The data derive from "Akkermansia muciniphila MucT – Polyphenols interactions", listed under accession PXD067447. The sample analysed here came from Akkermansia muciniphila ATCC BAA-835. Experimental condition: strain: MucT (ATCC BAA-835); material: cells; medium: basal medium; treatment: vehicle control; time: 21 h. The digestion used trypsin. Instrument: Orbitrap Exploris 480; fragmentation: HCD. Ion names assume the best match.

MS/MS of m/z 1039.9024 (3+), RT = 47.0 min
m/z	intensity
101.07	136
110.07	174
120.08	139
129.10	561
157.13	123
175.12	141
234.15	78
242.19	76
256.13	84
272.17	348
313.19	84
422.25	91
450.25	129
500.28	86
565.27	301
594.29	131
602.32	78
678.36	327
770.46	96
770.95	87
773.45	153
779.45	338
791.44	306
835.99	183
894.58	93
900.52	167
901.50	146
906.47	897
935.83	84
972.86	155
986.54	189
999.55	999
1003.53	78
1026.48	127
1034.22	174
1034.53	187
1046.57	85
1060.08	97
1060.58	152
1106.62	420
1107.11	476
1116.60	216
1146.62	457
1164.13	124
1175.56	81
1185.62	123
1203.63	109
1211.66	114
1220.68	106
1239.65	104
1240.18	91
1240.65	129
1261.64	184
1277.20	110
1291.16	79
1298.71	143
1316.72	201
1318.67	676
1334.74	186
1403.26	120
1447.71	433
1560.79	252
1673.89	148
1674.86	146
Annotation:
175.12,y1
773.45,y7
999.55,y9
500.28,y9(2+)
1146.62,y10
1261.64,y11
1318.67,y12
1447.71,y13
1560.79,y14
1673.89,y15
901.50,y16(2+)
1106.62,y20(2+)
1164.13,y21(2+)
1220.68,y22(2+)
1277.20,y23(2+)
1334.74,y24(2+)
1403.26,y25(2+)
313.19,b3
450.25,b4
565.27,b5
678.36,b6
791.44,b7
906.47,b8
1003.53,b9
1116.60,b10
1203.63,b11
602.32,b11(2+)
1316.72,b12
779.45,b14(2+)
835.99,b15(2+)
900.52,b16(2+)
986.54,b18(2+)
1060.08,b19(2+)
1211.66,y22-18(2+)
1185.62,b11-18
1298.71,b12-18
770.46,b14-18(2+)
770.95,b14-17(2+)
157.13,a2
422.25,a4
1034.22,p-17(3+)
242.19,internal LK
101.07,imm(Q)
110.07,imm(H)
120.08,imm(F)
1060.58,b19(2+)+i
First choice: AIQHDLLDPLSLKLLEGDFPEGTEIVVR (secure)
PTMs: none
Chemical formula: C141H229N35O44
Precursor mass error: +3.1 ppm
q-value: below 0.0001
Taxon: Akkermansia muciniphila
Residues whose order the peaks leave open: A1-Q3, P20-E21, G22-V27